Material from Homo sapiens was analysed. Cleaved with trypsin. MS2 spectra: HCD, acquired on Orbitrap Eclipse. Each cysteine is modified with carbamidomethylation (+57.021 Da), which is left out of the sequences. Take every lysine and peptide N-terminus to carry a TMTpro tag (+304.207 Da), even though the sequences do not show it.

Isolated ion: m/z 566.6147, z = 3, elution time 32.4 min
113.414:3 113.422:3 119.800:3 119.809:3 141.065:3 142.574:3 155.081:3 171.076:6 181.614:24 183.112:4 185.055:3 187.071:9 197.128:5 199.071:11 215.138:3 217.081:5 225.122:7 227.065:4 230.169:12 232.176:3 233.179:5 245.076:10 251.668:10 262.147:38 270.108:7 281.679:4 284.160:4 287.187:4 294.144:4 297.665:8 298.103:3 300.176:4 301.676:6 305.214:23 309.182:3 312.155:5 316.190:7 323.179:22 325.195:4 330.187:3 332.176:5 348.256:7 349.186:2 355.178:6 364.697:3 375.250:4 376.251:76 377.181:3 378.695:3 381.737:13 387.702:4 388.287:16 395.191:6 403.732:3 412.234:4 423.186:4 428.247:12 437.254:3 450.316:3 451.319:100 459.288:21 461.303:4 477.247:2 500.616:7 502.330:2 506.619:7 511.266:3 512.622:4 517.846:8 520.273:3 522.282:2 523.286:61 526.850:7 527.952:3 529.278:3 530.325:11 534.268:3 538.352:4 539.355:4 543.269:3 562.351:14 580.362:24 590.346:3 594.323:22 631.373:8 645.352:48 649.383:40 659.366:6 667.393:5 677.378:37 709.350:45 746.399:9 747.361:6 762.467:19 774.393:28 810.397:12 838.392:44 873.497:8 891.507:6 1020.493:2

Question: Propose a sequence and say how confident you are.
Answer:
* AM[+15.9949]ADELS[+79.9663]EK - 0.99

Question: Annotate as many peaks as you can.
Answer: 451.319 y1; 580.362 y2; 747.361 y3; 376.251 b1; 523.286 b2; 594.323 b3; 709.350 b4; 838.392 b5; 562.351 y2-H2O; 281.679 y2-H2O 2+; 649.383 y3-H3PO4; 325.195 y3-H3PO4 2+; 762.467 y4-H3PO4; 381.737 y4-H3PO4 2+; 891.507 y5-H3PO4; 459.288 b2-CH4SO; 530.325 b3-CH4SO; 645.352 b4-CH4SO; 774.393 b5-CH4SO; 1020.493 b7-H3PO4; 348.256 a1; 810.397 a5; 187.071 int(AD); 217.081 int(DE-CO); 227.065 int(DE-H2O); 245.076 int(DE); 305.214 cleaved tag